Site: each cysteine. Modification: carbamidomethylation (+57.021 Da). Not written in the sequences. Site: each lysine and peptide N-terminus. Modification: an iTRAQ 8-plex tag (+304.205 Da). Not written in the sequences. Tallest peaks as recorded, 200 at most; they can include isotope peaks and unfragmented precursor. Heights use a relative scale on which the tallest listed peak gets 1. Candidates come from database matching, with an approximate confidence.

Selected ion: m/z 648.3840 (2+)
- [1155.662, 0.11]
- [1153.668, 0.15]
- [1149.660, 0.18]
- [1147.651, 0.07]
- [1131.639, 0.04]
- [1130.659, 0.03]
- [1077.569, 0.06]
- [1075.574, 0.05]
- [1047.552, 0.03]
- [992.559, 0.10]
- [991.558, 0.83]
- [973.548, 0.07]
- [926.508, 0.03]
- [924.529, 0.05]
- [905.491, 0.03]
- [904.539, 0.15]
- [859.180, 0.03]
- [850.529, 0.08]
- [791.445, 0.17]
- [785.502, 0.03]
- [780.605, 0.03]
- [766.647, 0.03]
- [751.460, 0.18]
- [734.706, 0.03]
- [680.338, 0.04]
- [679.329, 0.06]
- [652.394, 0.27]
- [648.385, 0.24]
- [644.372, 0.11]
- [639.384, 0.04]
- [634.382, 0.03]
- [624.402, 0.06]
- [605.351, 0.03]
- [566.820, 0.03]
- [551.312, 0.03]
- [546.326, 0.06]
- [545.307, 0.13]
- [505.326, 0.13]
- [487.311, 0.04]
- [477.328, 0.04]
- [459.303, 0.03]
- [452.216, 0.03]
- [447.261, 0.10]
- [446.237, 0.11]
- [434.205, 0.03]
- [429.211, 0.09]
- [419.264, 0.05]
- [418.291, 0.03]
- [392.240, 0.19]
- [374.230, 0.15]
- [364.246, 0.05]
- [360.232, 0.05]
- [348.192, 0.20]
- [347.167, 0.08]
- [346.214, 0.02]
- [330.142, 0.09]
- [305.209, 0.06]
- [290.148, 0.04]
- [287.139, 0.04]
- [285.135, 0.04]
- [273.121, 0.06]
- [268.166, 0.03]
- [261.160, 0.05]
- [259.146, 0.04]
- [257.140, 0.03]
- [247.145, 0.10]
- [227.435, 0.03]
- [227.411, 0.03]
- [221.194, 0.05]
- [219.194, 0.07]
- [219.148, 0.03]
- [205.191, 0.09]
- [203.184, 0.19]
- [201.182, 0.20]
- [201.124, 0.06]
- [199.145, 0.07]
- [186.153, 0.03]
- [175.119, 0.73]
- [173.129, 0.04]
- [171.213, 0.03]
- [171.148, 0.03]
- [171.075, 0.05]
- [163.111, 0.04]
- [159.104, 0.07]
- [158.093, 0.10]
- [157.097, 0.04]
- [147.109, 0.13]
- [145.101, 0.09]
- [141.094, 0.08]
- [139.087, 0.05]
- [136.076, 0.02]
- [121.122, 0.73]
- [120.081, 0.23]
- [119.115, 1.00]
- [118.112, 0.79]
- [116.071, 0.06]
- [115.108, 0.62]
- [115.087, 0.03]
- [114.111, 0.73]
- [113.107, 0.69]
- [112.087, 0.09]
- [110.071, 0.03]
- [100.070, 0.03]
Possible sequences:
- SLFVVVGDR | 99%
Modified residues: only the fixed ones; Formula: C52[13C]7H98N15[15N]O16; Theoretical neutral mass: 1294.7552 Da; Error: -1.3 ppm; Matched intensity: 60%; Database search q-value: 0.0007; Observed mass: 1294.753 Da
Identified fragments:
112.087 Imm-R-NH3
113.107 reporter
114.111 reporter
115.108 reporter
118.112 reporter
119.115 reporter
121.122 reporter
158.093 y(1)-NH3+
175.119 y(1)+
273.121 y(2)-NH3+
290.148 y(2)+
330.142 y(3)-NH3+
346.214 int FVV
347.167 y(3)+
364.246 a(1)+
392.240 b(1)+
429.211 y(4)-NH3+
446.237 y(4)+
477.328 a(2)+
487.311 b(2)-H2O+
505.326 b(2)+
545.307 y(5)+
624.402 a(3)+
634.382 b(3)-H2O+
639.384 prec-H2O++
644.372 y(6)+
648.385 prec++
652.394 b(3)+
751.460 b(4)+
791.445 y(7)+
850.529 b(5)+
904.539 y(8)+

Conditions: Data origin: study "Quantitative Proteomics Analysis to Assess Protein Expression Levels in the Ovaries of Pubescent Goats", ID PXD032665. The biological source of the sample is Capra hircus. Sample details: strain: Anhui white goat; material: ovary; itraq mix: prepubertal and pubertal ovaries. Protein cleavage by trypsin. What were the spectra measured on? Q Exactive HF.